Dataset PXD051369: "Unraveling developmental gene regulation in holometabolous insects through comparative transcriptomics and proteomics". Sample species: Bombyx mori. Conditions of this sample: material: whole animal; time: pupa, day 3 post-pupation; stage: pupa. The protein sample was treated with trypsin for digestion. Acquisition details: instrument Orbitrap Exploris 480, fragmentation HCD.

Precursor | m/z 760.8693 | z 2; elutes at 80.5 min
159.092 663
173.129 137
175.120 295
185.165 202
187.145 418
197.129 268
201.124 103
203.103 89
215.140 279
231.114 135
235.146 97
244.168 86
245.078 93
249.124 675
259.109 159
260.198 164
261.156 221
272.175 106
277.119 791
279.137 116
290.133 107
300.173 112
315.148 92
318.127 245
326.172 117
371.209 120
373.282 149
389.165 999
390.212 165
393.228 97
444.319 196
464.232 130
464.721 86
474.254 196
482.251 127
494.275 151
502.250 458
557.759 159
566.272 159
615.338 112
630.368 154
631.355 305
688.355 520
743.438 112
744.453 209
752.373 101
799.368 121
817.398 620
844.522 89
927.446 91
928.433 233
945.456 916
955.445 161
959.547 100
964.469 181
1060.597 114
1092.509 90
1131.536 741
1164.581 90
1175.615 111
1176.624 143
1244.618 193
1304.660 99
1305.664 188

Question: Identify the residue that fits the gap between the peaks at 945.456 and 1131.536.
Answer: Delta = 186.080; match: tryptophan (W) (residue mass 186.079).

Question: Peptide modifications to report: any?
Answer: No, none to report.

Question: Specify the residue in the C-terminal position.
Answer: Arginine [R].

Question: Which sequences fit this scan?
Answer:
1. EFLWQEGHTAFR (prob. 99%)

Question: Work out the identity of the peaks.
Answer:
  945.456 y8
  277.119 b2
  1131.536 y9
  249.124 a2
  159.092 Imm-W
  817.398 y7
  688.355 y6
  175.120 y1
  928.433 y8-NH3
  1244.618 y10
  557.759 y9-NH3++
  259.109 b2-H2O
  566.272 y9++
  494.275 y4
  464.232 y8-H2O++
  300.173 internal LW
  272.175 internal LW-CO
  393.228 y3
  315.148 internal WQ
  927.446 y8-H2O
  464.721 y8-NH3++

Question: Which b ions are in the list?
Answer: b2.

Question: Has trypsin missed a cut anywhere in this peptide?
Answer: None.

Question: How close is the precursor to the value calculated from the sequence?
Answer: Calculated m/z 760.8677 implies an error of +2.1 ppm.

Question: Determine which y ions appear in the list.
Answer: y1, y3, y4, y6, y7, y8, y9 and y10.